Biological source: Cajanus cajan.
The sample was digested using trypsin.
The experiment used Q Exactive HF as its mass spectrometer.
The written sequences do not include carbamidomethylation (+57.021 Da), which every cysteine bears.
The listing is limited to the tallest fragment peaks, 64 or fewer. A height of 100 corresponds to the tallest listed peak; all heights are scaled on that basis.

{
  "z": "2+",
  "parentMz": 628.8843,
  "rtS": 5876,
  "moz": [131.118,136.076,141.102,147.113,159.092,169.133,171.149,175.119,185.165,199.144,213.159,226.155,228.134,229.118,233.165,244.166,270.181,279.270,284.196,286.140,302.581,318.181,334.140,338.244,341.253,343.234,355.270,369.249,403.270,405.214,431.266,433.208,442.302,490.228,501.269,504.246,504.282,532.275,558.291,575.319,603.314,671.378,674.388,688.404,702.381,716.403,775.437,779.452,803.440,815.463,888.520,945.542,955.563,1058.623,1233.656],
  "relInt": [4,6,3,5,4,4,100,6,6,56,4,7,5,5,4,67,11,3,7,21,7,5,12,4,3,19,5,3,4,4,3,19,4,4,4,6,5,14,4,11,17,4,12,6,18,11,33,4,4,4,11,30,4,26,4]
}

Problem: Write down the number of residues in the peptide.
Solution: 12 residues long.

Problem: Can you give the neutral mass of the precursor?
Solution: 1255.754 Da, calculated as (m/z − 1.00728) × 2.

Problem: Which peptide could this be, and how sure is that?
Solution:
1. VVLGLFGEVVPK - confident

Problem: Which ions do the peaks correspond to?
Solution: a2 171.149, y2 244.166, b2 199.144, y7 775.437, y9 945.542, y10 1058.623, internal GEV 286.140, y3 343.234, internal FGEV 433.208, internal FGE 334.140, internal VLG 270.181, y8 888.520, internal LGL 284.196, y2-H2O 226.155, internal VL-CO 185.165, y1 147.113, internal GLF 318.181, internal EV 229.118, y4 442.302, internal VL 213.159, b8 815.463, b4 369.249, a4 341.253, internal LGLF 431.266

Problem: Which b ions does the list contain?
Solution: b2, b4 and b8.